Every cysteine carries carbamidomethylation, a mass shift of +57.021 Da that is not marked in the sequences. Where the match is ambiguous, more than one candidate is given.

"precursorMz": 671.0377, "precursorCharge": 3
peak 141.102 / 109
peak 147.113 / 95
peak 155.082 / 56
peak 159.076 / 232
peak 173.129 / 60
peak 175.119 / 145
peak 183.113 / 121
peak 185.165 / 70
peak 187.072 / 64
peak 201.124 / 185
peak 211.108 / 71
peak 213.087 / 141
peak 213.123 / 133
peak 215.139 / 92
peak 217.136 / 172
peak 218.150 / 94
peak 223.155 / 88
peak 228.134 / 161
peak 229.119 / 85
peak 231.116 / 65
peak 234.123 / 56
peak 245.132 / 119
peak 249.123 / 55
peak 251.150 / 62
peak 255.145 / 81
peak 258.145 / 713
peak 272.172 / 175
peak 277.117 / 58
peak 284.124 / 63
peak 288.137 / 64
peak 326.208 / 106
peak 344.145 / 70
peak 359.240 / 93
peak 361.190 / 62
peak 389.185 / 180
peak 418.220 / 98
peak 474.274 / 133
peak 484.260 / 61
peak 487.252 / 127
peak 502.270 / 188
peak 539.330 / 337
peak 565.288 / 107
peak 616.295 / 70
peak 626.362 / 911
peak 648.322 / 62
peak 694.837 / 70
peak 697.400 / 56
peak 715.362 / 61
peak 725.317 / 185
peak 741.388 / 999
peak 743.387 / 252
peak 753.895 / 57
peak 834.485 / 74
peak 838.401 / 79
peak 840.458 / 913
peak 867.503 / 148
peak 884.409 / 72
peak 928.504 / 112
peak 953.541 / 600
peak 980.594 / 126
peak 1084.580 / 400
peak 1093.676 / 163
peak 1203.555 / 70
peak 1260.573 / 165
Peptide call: INFDNNTVILGGLKDHIK
ID confidence: 0.90
Molecular formula: C90H147N25O27
Backbone bonds with an ion: 5 of 17
Neutral mass: 2010.091 Da
Stretches of unproven order: I1-N2, F3-V8, G11-I17
Interpreted peaks: 147.113 -> y1; 211.108 -> b2-NH3; 228.134 -> b2; 867.503 -> y8; 980.594 -> y9; 1093.676 -> y10

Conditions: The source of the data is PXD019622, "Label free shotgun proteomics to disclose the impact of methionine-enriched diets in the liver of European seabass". The sample was sourced from Dicentrarchus labrax. Liver protein extracted in urea/thiourea/CHAPS, 2-D cleanup, SP3 preparation, Trypsin/LysC digestion; nanoLC on 50 cm C18 EASY-Spray column coupled to Q Exactive, positive DDA top-10 HCD; TOP3 precursor-intensity label-free quantification. Recorded for this sample: material: liver; time: 85 days of feeding. Proteolytic enzyme: trypsin. The mass spectrometer was Q Exactive.